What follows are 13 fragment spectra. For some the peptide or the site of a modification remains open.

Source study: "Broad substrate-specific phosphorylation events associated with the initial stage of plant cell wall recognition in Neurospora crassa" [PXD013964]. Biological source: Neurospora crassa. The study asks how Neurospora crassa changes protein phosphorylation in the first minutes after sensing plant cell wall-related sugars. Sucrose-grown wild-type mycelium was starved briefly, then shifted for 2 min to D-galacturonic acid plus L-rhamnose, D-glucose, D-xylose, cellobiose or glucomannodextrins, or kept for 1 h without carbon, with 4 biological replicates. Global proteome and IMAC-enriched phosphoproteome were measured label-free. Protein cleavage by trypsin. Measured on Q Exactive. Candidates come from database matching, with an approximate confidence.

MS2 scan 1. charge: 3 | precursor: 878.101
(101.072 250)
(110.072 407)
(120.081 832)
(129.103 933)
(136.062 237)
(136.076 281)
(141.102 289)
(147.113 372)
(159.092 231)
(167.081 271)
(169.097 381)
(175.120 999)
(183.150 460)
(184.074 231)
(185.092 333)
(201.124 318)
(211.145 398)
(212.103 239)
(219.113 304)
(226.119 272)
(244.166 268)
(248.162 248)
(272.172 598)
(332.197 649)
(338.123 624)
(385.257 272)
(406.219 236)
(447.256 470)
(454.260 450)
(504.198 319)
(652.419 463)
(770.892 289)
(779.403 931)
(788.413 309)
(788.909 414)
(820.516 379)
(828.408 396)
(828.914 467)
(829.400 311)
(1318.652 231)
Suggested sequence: IPPPLSTIAPSTSNTS(ph)S(ph)PAPAVIPR at M+1
Match confidence: 25%
Close rivals: IPPPLSTIAPSTSNT(ph)SS(ph)PAPAVIPR at M+1 20%; IPPPLSTIAPSTS(ph)NTSS(ph)PAPAVIPR at M+1 5%; IPPPLSTIAPS(ph)TSNTSS(ph)PAPAVIPR at M+1 5%
Precursor neutral mass: 2631.281 Da (M+1 peak)
Peak annotations for the first candidate:
(101.072 250) = unassigned
(110.072 407) = unassigned
(120.081 832) = unassigned
(129.103 933) = unassigned
(136.062 237) = unassigned
(136.076 281) = unassigned
(141.102 289) = unassigned
(147.113 372) = unassigned
(159.092 231) = unassigned
(167.081 271) = unassigned
(169.097 381) = unassigned
(175.120 999) = y1
(183.150 460) = a2
(184.074 231) = unassigned
(185.092 333) = unassigned
(201.124 318) = unassigned
(211.145 398) = b2
(212.103 239) = unassigned
(219.113 304) = unassigned
(226.119 272) = unassigned
(244.166 268) = unassigned
(248.162 248) = unassigned
(272.172 598) = y2
(332.197 649) = unassigned
(338.123 624) = unassigned
(385.257 272) = y3
(406.219 236) = unassigned
(447.256 470) = unassigned
(454.260 450) = unassigned
(504.198 319) = unassigned
(652.419 463) = y6
(770.892 289) = unassigned
(779.403 931) = unassigned
(788.413 309) = unassigned
(788.909 414) = unassigned
(820.516 379) = y8
(828.408 396) = unassigned
(828.914 467) = unassigned
(829.400 311) = unassigned
(1318.652 231) = unassigned

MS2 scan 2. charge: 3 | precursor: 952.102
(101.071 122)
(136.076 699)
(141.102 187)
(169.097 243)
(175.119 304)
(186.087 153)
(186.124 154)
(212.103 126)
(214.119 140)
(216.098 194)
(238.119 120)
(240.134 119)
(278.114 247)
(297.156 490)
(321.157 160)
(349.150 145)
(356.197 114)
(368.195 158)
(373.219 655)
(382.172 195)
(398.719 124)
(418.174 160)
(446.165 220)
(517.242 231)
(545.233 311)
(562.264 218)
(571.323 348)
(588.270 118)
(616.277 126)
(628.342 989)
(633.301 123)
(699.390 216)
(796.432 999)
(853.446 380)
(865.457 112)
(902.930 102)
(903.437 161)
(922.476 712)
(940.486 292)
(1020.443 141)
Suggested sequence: GGAYNVATTNPAQASSDNLGS(ph)PAGPTPTR at M+2
Match confidence: 90%
Precursor neutral mass: 2853.284 Da (M+2 peak)
Peak annotations:
(101.071 122) = Imm-Q
(136.076 699) = Imm-Y
(141.102 187) = int PA-CO
(169.097 243) = int PA
(175.119 304) = y1
(186.087 153) = b3
(186.124 154) = int NV-CO
(212.103 126) = int NP
(214.119 140) = int NV
(216.098 194) = int TN
(238.119 120) = unassigned
(240.134 119) = unassigned
(278.114 247) = int YN
(297.156 490) = int PAQ
(321.157 160) = a4
(349.150 145) = b4
(356.197 114) = y3-NH3
(368.195 158) = int PAQA
(373.219 655) = y3
(382.172 195) = unassigned
(398.719 124) = y8++
(418.174 160) = unassigned
(446.165 220) = b5-NH3
(517.242 231) = unassigned
(545.233 311) = b6-NH3
(562.264 218) = b6
(571.323 348) = y5
(588.270 118) = unassigned
(616.277 126) = b7-NH3
(628.342 989) = y6
(633.301 123) = b7
(699.390 216) = y7
(796.432 999) = y8
(853.446 380) = unassigned
(865.457 112) = y9-H3PO4
(902.930 102) = unassigned
(903.437 161) = y19-H3PO4++
(922.476 712) = y10-H3PO4
(940.486 292) = unassigned
(1020.443 141) = y10

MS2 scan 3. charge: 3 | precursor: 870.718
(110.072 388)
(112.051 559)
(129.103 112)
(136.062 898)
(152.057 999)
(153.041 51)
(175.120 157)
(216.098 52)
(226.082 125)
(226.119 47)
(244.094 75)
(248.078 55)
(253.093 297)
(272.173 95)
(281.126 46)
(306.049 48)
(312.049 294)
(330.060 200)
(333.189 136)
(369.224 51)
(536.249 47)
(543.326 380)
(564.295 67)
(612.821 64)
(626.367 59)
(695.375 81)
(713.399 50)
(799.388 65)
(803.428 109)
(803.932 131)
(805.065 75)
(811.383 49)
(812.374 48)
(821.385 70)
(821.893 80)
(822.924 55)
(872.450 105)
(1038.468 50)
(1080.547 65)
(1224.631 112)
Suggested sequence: HDS(ph)TIDSS(ph)PQRPPPAQVTSSQGR at M+2
Match confidence: 20%
Close rivals: HDSTIDS(ph)S(ph)PQRPPPAQVTSSQGR at M+2 15%; HDS(ph)TIDS(ph)SPQRPPPAQVTSSQGR at M+2 10%; HDST(ph)IDSS(ph)PQRPPPAQVTSSQGR at M+2 5%
Precursor neutral mass: 2609.132 Da (M+2 peak)
Peak annotations for the first candidate:
(110.072 388) = Imm-H
(112.051 559) = unassigned
(129.103 112) = unassigned
(136.062 898) = unassigned
(152.057 999) = unassigned
(153.041 51) = unassigned
(175.120 157) = y1
(216.098 52) = unassigned
(226.082 125) = unassigned
(226.119 47) = unassigned
(244.094 75) = unassigned
(248.078 55) = unassigned
(253.093 297) = b2
(272.173 95) = unassigned
(281.126 46) = unassigned
(306.049 48) = unassigned
(312.049 294) = unassigned
(330.060 200) = unassigned
(333.189 136) = unassigned
(369.224 51) = unassigned
(536.249 47) = b5-H3PO4
(543.326 380) = unassigned
(564.295 67) = y11++
(612.821 64) = y12++
(626.367 59) = unassigned
(695.375 81) = unassigned
(713.399 50) = unassigned
(799.388 65) = unassigned
(803.428 109) = y15++
(803.932 131) = y15++ isotope
(805.065 75) = unassigned
(811.383 49) = unassigned
(812.374 48) = unassigned
(821.385 70) = unassigned
(821.893 80) = unassigned
(822.924 55) = unassigned
(872.450 105) = unassigned
(1038.468 50) = unassigned
(1080.547 65) = unassigned
(1224.631 112) = y12

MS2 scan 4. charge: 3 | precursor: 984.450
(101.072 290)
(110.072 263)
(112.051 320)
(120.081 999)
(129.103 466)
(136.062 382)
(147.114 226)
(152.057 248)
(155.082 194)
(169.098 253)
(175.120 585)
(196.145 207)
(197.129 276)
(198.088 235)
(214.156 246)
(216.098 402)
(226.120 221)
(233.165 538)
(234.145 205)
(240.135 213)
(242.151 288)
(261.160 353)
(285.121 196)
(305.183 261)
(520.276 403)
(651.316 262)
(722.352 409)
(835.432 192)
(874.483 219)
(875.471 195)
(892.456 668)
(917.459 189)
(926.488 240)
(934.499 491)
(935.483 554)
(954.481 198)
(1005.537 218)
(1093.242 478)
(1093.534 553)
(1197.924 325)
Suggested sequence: LFTSGSFSSSQSQSQS(ph)AFIGLAMSQASK at M+2
Match confidence: 35%
Close rivals: LFTS(ph)GSFSSSQSQSQSAFIGLAMSQASK at M+2 10%; LFTSGS(ph)FSSSQSQSQSAFIGLAMSQASK at M+2 10%; LFTSGSFSSSQSQS(ph)QSAFIGLAMSQASK at M+2 10%
Precursor neutral mass: 2950.328 Da (M+2 peak)
Peak annotations for the first candidate:
(101.072 290) = Imm-Q
(110.072 263) = unassigned
(112.051 320) = unassigned
(120.081 999) = Imm-F
(129.103 466) = y1-H2O
(136.062 382) = unassigned
(147.114 226) = y1
(152.057 248) = unassigned
(155.082 194) = unassigned
(169.098 253) = unassigned
(175.120 585) = unassigned
(196.145 207) = unassigned
(197.129 276) = unassigned
(198.088 235) = unassigned
(214.156 246) = unassigned
(216.098 402) = unassigned
(226.120 221) = unassigned
(233.165 538) = a2
(234.145 205) = y2
(240.135 213) = unassigned
(242.151 288) = int GLA
(261.160 353) = b2
(285.121 196) = unassigned
(305.183 261) = y3
(520.276 403) = y5
(651.316 262) = y6
(722.352 409) = y7
(835.432 192) = y8
(874.483 219) = unassigned
(875.471 195) = unassigned
(892.456 668) = y9
(917.459 189) = unassigned
(926.488 240) = unassigned
(934.499 491) = unassigned
(935.483 554) = unassigned
(954.481 198) = unassigned
(1005.537 218) = y10
(1093.242 478) = unassigned
(1093.534 553) = unassigned
(1197.924 325) = unassigned

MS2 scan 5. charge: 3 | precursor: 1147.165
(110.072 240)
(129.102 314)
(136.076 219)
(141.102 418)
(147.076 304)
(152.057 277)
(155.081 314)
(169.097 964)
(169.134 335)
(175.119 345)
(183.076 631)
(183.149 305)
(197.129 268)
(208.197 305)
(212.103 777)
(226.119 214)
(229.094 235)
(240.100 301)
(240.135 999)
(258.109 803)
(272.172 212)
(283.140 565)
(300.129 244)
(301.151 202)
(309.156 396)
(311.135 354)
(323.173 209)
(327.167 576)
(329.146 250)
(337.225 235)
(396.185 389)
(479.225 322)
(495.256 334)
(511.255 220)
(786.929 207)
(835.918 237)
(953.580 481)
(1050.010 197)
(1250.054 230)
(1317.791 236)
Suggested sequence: EAGAPAASSVPVGSVLDAHVS(ph)EEDDNNNNSNYK at M+2
Match confidence: 30%
Close rivals: EAGAPAASSVPVGSVLDAHVSEEDDNNNNS(ph)NYK at M+2 20%; EAGAPAASSVPVGS(ph)VLDAHVSEEDDNNNNSNYK at M+2 5%
Precursor neutral mass: 3438.473 Da (M+2 peak)
Peak annotations for the first candidate:
(110.072 240) = Imm-H
(129.102 314) = y1-H2O
(136.076 219) = Imm-Y
(141.102 418) = unassigned
(147.076 304) = y2-NH3++
(152.057 277) = unassigned
(155.081 314) = unassigned
(169.097 964) = unassigned
(169.134 335) = unassigned
(175.119 345) = unassigned
(183.076 631) = b2-H2O
(183.149 305) = unassigned
(197.129 268) = unassigned
(208.197 305) = unassigned
(212.103 777) = unassigned
(226.119 214) = int GAP
(229.094 235) = unassigned
(240.100 301) = b3-H2O
(240.135 999) = int APA
(258.109 803) = b3
(272.172 212) = unassigned
(283.140 565) = unassigned
(300.129 244) = unassigned
(301.151 202) = a4
(309.156 396) = unassigned
(311.135 354) = b4-H2O
(323.173 209) = unassigned
(327.167 576) = int PAAS
(329.146 250) = b4
(337.225 235) = unassigned
(396.185 389) = unassigned
(479.225 322) = b6-H2O
(495.256 334) = unassigned
(511.255 220) = y4
(786.929 207) = unassigned
(835.918 237) = unassigned
(953.580 481) = unassigned
(1050.010 197) = unassigned
(1250.054 230) = y23-H3PO4++
(1317.791 236) = unassigned

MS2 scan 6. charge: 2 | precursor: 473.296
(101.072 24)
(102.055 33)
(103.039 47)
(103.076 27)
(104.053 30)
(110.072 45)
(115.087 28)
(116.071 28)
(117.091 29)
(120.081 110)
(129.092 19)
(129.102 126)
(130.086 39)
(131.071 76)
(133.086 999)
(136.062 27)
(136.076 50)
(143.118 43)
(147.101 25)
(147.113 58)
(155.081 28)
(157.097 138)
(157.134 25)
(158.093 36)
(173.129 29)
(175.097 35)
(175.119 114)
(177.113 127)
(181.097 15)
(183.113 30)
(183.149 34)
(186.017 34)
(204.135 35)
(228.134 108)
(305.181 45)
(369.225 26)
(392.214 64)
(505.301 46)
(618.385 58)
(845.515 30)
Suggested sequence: VGAVLLSTGK at M+1
Match confidence: 99%
Precursor neutral mass: 944.577 Da (M+1 peak)
Peak annotations:
(101.072 24) = unassigned
(102.055 33) = unassigned
(103.039 47) = unassigned
(103.076 27) = unassigned
(104.053 30) = unassigned
(110.072 45) = unassigned
(115.087 28) = unassigned
(116.071 28) = unassigned
(117.091 29) = unassigned
(120.081 110) = unassigned
(129.092 19) = unassigned
(129.102 126) = a2
(130.086 39) = y1-NH3
(131.071 76) = unassigned
(133.086 999) = unassigned
(136.062 27) = unassigned
(136.076 50) = unassigned
(143.118 43) = unassigned
(147.101 25) = unassigned
(147.113 58) = y1
(155.081 28) = unassigned
(157.097 138) = b2
(157.134 25) = unassigned
(158.093 36) = unassigned
(173.129 29) = unassigned
(175.097 35) = unassigned
(175.119 114) = unassigned
(177.113 127) = unassigned
(181.097 15) = unassigned
(183.113 30) = unassigned
(183.149 34) = unassigned
(186.017 34) = unassigned
(204.135 35) = y2
(228.134 108) = b3
(305.181 45) = y3
(369.225 26) = unassigned
(392.214 64) = y4
(505.301 46) = y5
(618.385 58) = y6
(845.515 30) = y9

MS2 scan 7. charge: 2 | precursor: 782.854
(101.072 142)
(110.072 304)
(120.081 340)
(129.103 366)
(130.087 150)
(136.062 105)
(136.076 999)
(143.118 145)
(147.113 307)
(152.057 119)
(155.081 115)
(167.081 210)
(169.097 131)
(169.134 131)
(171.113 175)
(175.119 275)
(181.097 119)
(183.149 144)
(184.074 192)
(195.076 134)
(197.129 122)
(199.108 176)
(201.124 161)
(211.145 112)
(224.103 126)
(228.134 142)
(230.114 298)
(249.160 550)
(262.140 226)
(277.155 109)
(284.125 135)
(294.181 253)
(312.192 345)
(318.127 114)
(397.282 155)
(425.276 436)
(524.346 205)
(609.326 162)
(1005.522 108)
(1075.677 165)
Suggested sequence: LYDS(ph)PGELSFLDK at M+1
Match confidence: 85%
Precursor neutral mass: 1563.693 Da (M+1 peak)
Peak annotations:
(101.072 142) = unassigned
(110.072 304) = unassigned
(120.081 340) = Imm-F
(129.103 366) = y1-H2O
(130.087 150) = y1-NH3
(136.062 105) = unassigned
(136.076 999) = Imm-Y
(143.118 145) = unassigned
(147.113 307) = y1
(152.057 119) = unassigned
(155.081 115) = unassigned
(167.081 210) = unassigned
(169.097 131) = unassigned
(169.134 131) = unassigned
(171.113 175) = unassigned
(175.119 275) = unassigned
(181.097 119) = unassigned
(183.149 144) = unassigned
(184.074 192) = unassigned
(195.076 134) = unassigned
(197.129 122) = unassigned
(199.108 176) = unassigned
(201.124 161) = unassigned
(211.145 112) = unassigned
(224.103 126) = unassigned
(228.134 142) = unassigned
(230.114 298) = unassigned
(249.160 550) = a2
(262.140 226) = y2
(277.155 109) = b2
(284.125 135) = int PGE
(294.181 253) = unassigned
(312.192 345) = unassigned
(318.127 114) = unassigned
(397.282 155) = unassigned
(425.276 436) = unassigned
(524.346 205) = unassigned
(609.326 162) = y5
(1005.522 108) = y9
(1075.677 165) = unassigned

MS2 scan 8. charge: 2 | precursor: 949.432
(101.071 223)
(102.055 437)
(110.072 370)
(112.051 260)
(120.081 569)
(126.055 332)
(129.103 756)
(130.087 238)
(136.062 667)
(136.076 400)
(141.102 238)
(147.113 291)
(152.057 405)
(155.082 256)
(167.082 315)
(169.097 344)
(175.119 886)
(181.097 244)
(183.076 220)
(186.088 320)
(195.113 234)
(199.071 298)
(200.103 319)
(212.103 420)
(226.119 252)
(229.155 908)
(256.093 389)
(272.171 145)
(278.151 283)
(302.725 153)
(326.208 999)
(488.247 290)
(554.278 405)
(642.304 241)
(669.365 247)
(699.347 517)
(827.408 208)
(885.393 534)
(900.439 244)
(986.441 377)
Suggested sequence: AQAS(ph)FELEIQPNPSER at M+2
Match confidence: 75%
Precursor neutral mass: 1896.849 Da (M+2 peak)
Peak annotations:
(101.071 223) = Imm-Q
(102.055 437) = Imm-E
(110.072 370) = unassigned
(112.051 260) = unassigned
(120.081 569) = Imm-F
(126.055 332) = unassigned
(129.103 756) = unassigned
(130.087 238) = unassigned
(136.062 667) = unassigned
(136.076 400) = unassigned
(141.102 238) = unassigned
(147.113 291) = unassigned
(152.057 405) = unassigned
(155.082 256) = unassigned
(167.082 315) = unassigned
(169.097 344) = unassigned
(175.119 886) = y1
(181.097 244) = unassigned
(183.076 220) = b2-NH3
(186.088 320) = unassigned
(195.113 234) = unassigned
(199.071 298) = unassigned
(200.103 319) = b2
(212.103 420) = unassigned
(226.119 252) = unassigned
(229.155 908) = unassigned
(256.093 389) = unassigned
(272.171 145) = unassigned
(278.151 283) = unassigned
(302.725 153) = unassigned
(326.208 999) = unassigned
(488.247 290) = y4
(554.278 405) = unassigned
(642.304 241) = unassigned
(669.365 247) = unassigned
(699.347 517) = y6
(827.408 208) = y7
(885.393 534) = unassigned
(900.439 244) = unassigned
(986.441 377) = unassigned

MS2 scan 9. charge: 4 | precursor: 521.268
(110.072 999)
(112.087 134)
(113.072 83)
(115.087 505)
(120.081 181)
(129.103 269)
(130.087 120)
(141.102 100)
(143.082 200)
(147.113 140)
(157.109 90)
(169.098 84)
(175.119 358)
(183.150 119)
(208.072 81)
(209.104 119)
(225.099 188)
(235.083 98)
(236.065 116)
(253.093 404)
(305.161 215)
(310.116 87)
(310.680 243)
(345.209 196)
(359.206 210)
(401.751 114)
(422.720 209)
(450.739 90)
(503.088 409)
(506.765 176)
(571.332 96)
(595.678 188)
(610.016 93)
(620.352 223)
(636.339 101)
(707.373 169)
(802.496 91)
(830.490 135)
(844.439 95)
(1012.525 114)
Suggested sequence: AAPSRPLS(ph)PLPAHALFNDK
Match confidence: 80%
Close rivals: AAPS(ph)RPLSPLPAHALFNDK 10%
Precursor neutral mass: 2081.043 Da
Peak annotations for the first candidate:
(110.072 999) = Imm-H
(112.087 134) = Imm-R-NH3
(113.072 83) = unassigned
(115.087 505) = a2
(120.081 181) = Imm-F
(129.103 269) = y1-H2O
(130.087 120) = y1-NH3
(141.102 100) = unassigned
(143.082 200) = b2
(147.113 140) = y1
(157.109 90) = unassigned
(169.098 84) = unassigned
(175.119 358) = unassigned
(183.150 119) = unassigned
(208.072 81) = unassigned
(209.104 119) = unassigned
(225.099 188) = unassigned
(235.083 98) = unassigned
(236.065 116) = unassigned
(253.093 404) = unassigned
(305.161 215) = unassigned
(310.116 87) = unassigned
(310.680 243) = unassigned
(345.209 196) = unassigned
(359.206 210) = unassigned
(401.751 114) = unassigned
(422.720 209) = y7++
(450.739 90) = unassigned
(503.088 409) = unassigned
(506.765 176) = y9++
(571.332 96) = unassigned
(595.678 188) = unassigned
(610.016 93) = unassigned
(620.352 223) = unassigned
(636.339 101) = y5
(707.373 169) = y6
(802.496 91) = unassigned
(830.490 135) = unassigned
(844.439 95) = y7
(1012.525 114) = y9

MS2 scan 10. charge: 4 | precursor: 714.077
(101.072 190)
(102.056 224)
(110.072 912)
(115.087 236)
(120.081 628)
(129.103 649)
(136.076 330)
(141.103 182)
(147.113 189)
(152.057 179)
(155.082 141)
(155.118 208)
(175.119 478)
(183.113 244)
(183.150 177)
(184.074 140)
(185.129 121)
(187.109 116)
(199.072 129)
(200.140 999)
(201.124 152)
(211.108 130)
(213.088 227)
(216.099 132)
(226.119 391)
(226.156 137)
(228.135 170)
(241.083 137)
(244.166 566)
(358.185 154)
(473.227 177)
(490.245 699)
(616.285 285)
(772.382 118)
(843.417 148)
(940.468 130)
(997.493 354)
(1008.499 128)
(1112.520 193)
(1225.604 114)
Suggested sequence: NISDTQLAHAAS(ph)AHELDGPGAPQPSMR at M+2
Match confidence: 75%
Close rivals: NIS(ph)DTQLAHAASAHELDGPGAPQPSMR at M+2 10%; NISDT(ph)QLAHAASAHELDGPGAPQPSMR at M+2 5%
Precursor neutral mass: 2852.279 Da (M+2 peak)
Peak annotations for the first candidate:
(101.072 190) = Imm-Q
(102.056 224) = Imm-E
(110.072 912) = Imm-H
(115.087 236) = unassigned
(120.081 628) = unassigned
(129.103 649) = unassigned
(136.076 330) = unassigned
(141.103 182) = unassigned
(147.113 189) = unassigned
(152.057 179) = unassigned
(155.082 141) = int GP
(155.118 208) = unassigned
(175.119 478) = y1
(183.113 244) = int IS-H2O
(183.150 177) = unassigned
(184.074 140) = unassigned
(185.129 121) = int LA
(187.109 116) = unassigned
(199.072 129) = unassigned
(200.140 999) = a2
(201.124 152) = int IS
(211.108 130) = b2-NH3
(213.088 227) = unassigned
(216.099 132) = unassigned
(226.119 391) = int PQ
(226.156 137) = unassigned
(228.135 170) = b2
(241.083 137) = unassigned
(244.166 566) = unassigned
(358.185 154) = y6++
(473.227 177) = unassigned
(490.245 699) = y4
(616.285 285) = unassigned
(772.382 118) = b7
(843.417 148) = b8
(940.468 130) = y9
(997.493 354) = y10
(1008.499 128) = unassigned
(1112.520 193) = y11
(1225.604 114) = y12

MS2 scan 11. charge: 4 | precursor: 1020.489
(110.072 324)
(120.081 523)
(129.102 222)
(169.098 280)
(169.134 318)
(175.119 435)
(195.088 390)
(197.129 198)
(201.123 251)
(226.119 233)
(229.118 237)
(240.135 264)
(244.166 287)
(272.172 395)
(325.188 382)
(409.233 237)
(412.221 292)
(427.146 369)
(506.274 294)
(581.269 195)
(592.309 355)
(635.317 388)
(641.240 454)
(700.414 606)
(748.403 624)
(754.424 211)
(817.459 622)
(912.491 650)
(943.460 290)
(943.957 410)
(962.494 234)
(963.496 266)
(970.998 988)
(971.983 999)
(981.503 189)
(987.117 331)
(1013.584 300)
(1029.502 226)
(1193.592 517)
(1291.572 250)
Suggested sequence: no peptide assigned
Precursor neutral mass: 4077.927 Da

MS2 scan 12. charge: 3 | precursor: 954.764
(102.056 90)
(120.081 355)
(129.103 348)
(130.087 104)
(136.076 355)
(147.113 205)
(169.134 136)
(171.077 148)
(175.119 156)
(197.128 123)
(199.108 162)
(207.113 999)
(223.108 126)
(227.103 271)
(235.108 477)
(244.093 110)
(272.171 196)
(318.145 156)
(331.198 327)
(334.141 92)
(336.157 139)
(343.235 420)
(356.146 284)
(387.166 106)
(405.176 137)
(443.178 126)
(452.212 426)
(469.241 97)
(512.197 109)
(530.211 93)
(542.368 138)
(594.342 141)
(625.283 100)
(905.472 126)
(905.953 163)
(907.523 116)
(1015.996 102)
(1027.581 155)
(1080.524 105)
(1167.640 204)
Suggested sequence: SFTSYEDASAFAAGRPVASATSTSS(ph)PSK at M+2
Match confidence: 25%
Close rivals: SFTSYEDASAFAAGRPVAS(ph)ATSTSSPSK at M+2 10%; SFTSYEDASAFAAGRPVASATS(ph)TSSPSK at M+2 5%; SFTSYEDASAFAAGRPVASATSTS(ph)SPSK at M+2 5%
Precursor neutral mass: 2861.270 Da (M+2 peak)
Peak annotations for the first candidate:
(102.056 90) = Imm-E
(120.081 355) = Imm-F
(129.103 348) = y1-H2O
(130.087 104) = y1-NH3
(136.076 355) = Imm-Y
(147.113 205) = y1
(169.134 136) = int PV-CO
(171.077 148) = unassigned
(175.119 156) = unassigned
(197.128 123) = int PV
(199.108 162) = unassigned
(207.113 999) = a2
(223.108 126) = unassigned
(227.103 271) = unassigned
(235.108 477) = b2
(244.093 110) = unassigned
(272.171 196) = unassigned
(318.145 156) = b3-H2O
(331.198 327) = y3
(334.141 92) = unassigned
(336.157 139) = b3
(343.235 420) = unassigned
(356.146 284) = unassigned
(387.166 106) = unassigned
(405.176 137) = b4-H2O
(443.178 126) = unassigned
(452.212 426) = unassigned
(469.241 97) = unassigned
(512.197 109) = unassigned
(530.211 93) = unassigned
(542.368 138) = unassigned
(594.342 141) = unassigned
(625.283 100) = unassigned
(905.472 126) = unassigned
(905.953 163) = unassigned
(907.523 116) = unassigned
(1015.996 102) = unassigned
(1027.581 155) = unassigned
(1080.524 105) = unassigned
(1167.640 204) = unassigned

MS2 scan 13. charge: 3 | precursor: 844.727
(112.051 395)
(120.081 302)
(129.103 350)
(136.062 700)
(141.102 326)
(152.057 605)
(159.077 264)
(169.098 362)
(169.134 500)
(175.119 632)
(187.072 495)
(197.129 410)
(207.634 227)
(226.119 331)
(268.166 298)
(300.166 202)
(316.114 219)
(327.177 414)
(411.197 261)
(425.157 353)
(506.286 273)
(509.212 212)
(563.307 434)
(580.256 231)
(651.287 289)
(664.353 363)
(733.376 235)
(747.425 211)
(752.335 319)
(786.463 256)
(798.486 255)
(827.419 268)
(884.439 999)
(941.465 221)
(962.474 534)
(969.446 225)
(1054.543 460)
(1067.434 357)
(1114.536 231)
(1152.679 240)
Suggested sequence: SRT(ph)PMTGQGAPAGGQGIGYTGPPHR at M+1
Match confidence: 65%
Close rivals: S(ph)RTPMTGQGAPAGGQGIGYTGPPHR at M+1 15%; SRTPMT(ph)GQGAPAGGQGIGYTGPPHR at M+1 5%
Precursor neutral mass: 2531.159 Da (M+1 peak)
Peak annotations for the first candidate:
(112.051 395) = unassigned
(120.081 302) = unassigned
(129.103 350) = unassigned
(136.062 700) = unassigned
(141.102 326) = unassigned
(152.057 605) = unassigned
(159.077 264) = unassigned
(169.098 362) = unassigned
(169.134 500) = unassigned
(175.119 632) = y1
(187.072 495) = unassigned
(197.129 410) = unassigned
(207.634 227) = unassigned
(226.119 331) = int GAP
(268.166 298) = unassigned
(300.166 202) = unassigned
(316.114 219) = unassigned
(327.177 414) = b3-H3PO4
(411.197 261) = int PAGGQ
(425.157 353) = b3
(506.286 273) = y4
(509.212 212) = unassigned
(563.307 434) = y5
(580.256 231) = unassigned
(651.287 289) = unassigned
(664.353 363) = y6
(733.376 235) = unassigned
(747.425 211) = unassigned
(752.335 319) = unassigned
(786.463 256) = unassigned
(798.486 255) = unassigned
(827.419 268) = y7
(884.439 999) = y8
(941.465 221) = unassigned
(962.474 534) = unassigned
(969.446 225) = unassigned
(1054.543 460) = y10
(1067.434 357) = b10
(1114.536 231) = unassigned
(1152.679 240) = unassigned